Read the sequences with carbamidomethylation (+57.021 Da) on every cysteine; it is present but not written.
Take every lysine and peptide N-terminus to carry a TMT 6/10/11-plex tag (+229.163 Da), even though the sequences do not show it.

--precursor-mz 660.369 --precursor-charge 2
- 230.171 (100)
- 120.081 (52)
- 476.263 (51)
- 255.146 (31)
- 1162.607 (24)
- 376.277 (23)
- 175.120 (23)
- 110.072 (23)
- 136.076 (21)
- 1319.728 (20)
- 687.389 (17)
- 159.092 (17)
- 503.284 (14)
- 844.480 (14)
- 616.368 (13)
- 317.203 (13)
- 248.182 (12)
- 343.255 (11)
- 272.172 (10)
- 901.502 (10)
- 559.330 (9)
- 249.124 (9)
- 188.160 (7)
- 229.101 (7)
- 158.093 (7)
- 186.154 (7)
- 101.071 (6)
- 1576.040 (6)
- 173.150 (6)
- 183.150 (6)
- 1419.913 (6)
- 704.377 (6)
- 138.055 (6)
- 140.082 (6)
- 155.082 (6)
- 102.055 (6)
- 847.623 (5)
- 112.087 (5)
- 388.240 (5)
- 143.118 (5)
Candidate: SWLLDGFPR
Confidence: high, 99%
Chemical formula: C60[13C]4H95N14[15N]O15 | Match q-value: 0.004 | Protein: GTP:AMP phosphotransferase AK3, mitochondrial (AK3, Q9UIJ7) | Specificity: one end was not made by the enzyme | Order not fixed by the main ion series: L4-D5
Interpreted peaks: 112.087 = R-NH3 immonium, 120.081 = F immonium, 158.093 = y1-NH3+, 159.092 = W immonium, 175.120 = y1+, 230.171 = cleaved tag, 255.146 = y2-NH3+, 272.172 = y2+, 317.203 = b1+, 476.263 = y4+, 503.284 = b2+, 616.368 = b3+, 704.377 = y6+, 844.480 = b5+, 901.502 = b6+, 1319.728 = precursor+

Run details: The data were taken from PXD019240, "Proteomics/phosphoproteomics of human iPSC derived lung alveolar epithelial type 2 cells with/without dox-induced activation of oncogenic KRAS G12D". This sample is of Homo sapiens origin. Human iPSC-derived alveolar epithelial type 2 cells (iAEC2s) engineered with a doxycycline-inducible oncogenic KRAS G12D cassette were used to model the earliest events of lung adenocarcinoma initiation. Dox-exposed and vehicle-exposed cells were compared by TMT-labelled deep proteomics and phosphoproteomics; all eight samples were pooled in one TMT set, so every run holds both conditions. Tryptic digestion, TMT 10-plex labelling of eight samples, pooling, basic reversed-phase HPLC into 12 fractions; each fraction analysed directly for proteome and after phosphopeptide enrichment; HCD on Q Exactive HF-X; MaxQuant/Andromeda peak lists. Conditions of this sample: strain: iPSC line with NKX2-1 GFP and SFTPC tdTomato reporters; material: iPSC-derived alveolar epithelial type 2 cells; genotype: doxycycline-inducible KRAS G12D in AAVS1; extract: whole proteome; tmt mix: doxycycline vs vehicle. The digestion used trypsin. Which instrument? Q Exactive HF-X. Peaks come from MaxQuant's processed lists, in which most multiply charged fragments are given as 1+.